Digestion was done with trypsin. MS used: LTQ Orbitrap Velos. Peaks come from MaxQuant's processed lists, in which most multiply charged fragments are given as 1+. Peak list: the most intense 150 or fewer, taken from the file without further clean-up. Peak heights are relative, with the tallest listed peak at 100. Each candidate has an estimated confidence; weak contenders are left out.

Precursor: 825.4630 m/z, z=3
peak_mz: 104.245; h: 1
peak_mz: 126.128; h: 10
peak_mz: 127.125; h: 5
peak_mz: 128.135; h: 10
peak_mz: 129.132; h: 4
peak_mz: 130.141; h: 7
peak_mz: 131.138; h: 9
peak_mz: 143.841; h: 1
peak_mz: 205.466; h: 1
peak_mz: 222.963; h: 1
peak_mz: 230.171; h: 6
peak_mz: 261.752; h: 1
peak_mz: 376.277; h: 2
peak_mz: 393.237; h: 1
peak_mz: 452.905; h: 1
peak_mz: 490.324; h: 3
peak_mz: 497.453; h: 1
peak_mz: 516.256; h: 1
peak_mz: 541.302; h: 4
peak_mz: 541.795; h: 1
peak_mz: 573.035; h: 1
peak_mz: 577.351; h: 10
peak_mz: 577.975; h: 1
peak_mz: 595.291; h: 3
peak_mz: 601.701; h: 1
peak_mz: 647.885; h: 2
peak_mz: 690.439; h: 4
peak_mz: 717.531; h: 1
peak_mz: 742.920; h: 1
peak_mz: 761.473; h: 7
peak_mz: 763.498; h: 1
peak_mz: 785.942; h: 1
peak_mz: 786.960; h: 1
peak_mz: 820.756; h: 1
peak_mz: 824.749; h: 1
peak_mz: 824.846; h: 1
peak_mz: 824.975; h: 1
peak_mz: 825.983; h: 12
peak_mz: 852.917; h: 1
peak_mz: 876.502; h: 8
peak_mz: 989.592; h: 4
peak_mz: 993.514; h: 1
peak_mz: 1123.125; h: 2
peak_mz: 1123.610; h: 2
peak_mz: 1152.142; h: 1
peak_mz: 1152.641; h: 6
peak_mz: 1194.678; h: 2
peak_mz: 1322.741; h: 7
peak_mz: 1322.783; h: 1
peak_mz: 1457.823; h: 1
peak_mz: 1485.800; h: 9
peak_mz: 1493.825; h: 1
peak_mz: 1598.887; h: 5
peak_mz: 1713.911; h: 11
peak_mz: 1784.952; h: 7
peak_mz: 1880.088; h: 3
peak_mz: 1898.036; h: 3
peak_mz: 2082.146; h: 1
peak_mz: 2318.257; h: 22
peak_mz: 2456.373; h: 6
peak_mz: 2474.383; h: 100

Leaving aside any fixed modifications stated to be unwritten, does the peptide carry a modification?
Yes, record a TMT 6/10/11-plex tag on the N-terminus, a TMT 6/10/11-plex tag on K4 and a TMT 6/10/11-plex tag on K15.

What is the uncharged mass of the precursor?
2473.367 Da, obtained as 3 × (m/z − 1.00728).

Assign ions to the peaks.
y1 +K(tmt)	376.277
y2 +N	490.324
y3 +S	577.351
y4 +I	690.439
y5 +A	761.473
y6 +D	876.502
y7 +I	989.592
y8 +Y	1152.641
y12	1880.088
y14 +SD	2082.146
b1 +(tmt)-Y	393.237
b3 +SD	595.291
b5 2+ +K(tmt)E	541.302
b6 +L	1194.678
b7 +Q	1322.741
b8 +Y	1485.800
b9 +I	1598.887
b10 +D	1713.911
b11 +A	1784.952
b12 +I	1898.036
parent	2474.383
tag ion	230.171
reporter	126.128
reporter	127.125
reporter	128.135
reporter	129.132
reporter	130.141
reporter	131.138

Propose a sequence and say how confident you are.
  (tmt)-YSDK(tmt)ELQYIDAISNK(tmt) (0.99)

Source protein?
BAR/IMD domain-containing adapter protein 2 (Baiap2, Q8BKX1), residues 157 to 171.

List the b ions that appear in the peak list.
b1, b3, b5, b6, b7, b8, b9, b10, b11 and b12.

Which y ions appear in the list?
y1, y2, y3, y4, y5, y6, y7, y8, y12 and y14.

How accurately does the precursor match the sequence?
The theoretical m/z is 825.4630, which gives an error of 0.0 ppm.